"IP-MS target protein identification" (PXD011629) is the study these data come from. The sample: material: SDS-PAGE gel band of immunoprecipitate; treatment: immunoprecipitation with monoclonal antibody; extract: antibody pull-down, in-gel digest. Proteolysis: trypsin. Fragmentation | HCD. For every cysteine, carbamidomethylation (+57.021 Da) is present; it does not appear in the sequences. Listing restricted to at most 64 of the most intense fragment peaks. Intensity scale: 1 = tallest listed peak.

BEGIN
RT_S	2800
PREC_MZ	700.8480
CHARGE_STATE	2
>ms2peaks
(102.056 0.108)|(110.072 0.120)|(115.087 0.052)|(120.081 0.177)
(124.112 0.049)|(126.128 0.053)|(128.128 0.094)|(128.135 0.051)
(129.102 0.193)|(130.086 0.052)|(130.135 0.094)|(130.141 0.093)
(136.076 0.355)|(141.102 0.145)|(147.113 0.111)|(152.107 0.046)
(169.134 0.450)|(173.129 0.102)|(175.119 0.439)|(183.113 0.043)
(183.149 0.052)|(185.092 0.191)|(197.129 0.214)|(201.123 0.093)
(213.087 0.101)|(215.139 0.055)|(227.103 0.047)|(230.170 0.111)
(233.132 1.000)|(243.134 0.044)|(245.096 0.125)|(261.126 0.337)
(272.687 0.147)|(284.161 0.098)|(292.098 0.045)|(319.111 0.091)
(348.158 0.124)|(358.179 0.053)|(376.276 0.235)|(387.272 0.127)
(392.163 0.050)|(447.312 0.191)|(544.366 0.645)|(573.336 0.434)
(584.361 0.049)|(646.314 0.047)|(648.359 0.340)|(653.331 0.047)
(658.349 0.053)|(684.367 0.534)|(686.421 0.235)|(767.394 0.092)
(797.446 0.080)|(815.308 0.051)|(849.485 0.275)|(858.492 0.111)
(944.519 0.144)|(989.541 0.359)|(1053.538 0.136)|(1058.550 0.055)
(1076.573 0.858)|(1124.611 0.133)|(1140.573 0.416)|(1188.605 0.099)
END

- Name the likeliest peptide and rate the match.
  - M[Oxidation]ISGM[Oxidation]YLGEIVR	0.99

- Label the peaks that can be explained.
  a2 233.132; y10-CH4SO 1076.573; y1 175.119; y5 573.336; y10 1140.573; y9-CH4SO 989.541; imm. Y 136.076; b2 261.126; y7 849.485; y6 686.421; b2-CH4SO 197.129; y9 1053.538; y3 387.272; b3 348.158; imm. E 102.056; b3-CH4SO 284.161; SGM[Oxidation] internal 292.098

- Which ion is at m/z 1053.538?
  It is y9 at m/z 1053.538: the last 9 residues (GMYLGEIVR), charge 1+.